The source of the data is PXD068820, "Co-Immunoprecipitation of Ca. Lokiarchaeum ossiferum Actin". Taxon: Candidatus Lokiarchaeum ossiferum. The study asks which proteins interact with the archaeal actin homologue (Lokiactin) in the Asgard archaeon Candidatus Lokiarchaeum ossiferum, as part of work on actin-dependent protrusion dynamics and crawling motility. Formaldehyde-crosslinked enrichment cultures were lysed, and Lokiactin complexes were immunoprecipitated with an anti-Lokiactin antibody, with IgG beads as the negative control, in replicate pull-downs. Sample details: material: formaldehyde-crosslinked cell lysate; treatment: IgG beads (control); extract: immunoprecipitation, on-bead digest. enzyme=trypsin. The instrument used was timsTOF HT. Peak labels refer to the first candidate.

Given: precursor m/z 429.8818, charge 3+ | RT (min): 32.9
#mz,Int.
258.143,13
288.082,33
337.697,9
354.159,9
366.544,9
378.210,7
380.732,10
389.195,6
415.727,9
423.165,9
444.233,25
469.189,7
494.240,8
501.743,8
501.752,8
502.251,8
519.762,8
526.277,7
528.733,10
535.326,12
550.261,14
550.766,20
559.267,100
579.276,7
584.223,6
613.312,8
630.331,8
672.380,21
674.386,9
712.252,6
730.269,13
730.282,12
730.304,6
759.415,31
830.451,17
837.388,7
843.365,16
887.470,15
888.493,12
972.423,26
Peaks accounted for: y4 = 535.326 | y5 = 672.380 | y6 = 759.415 | y7 = 830.451 | y7^2 = 415.727 | y8 = 887.470 | y8^2 = 444.233 | y9^2 = 501.752 | y10^2 = 559.267 | y10-H2O^2 = 550.261 | a3 = 258.143 | int(DDG) = 288.082 | int(HFLQ) = 526.277 | y9^2+i = 502.251
Assignment: GIDDGASHFLQK, 99%
Modified residues: none
Monoisotopic mass: 1286.6255 Da
Share of listed intensity explained: 55%
Cleavages seen: 7 of 11
Source protein: Thermosome subunit alpha (NEF87_004053, A0ABY6HW68)
Position in protein: 293-304
Precursor neutral mass: 1286.624 Da
Residues whose order the peaks leave open: G1-I2, F9-K12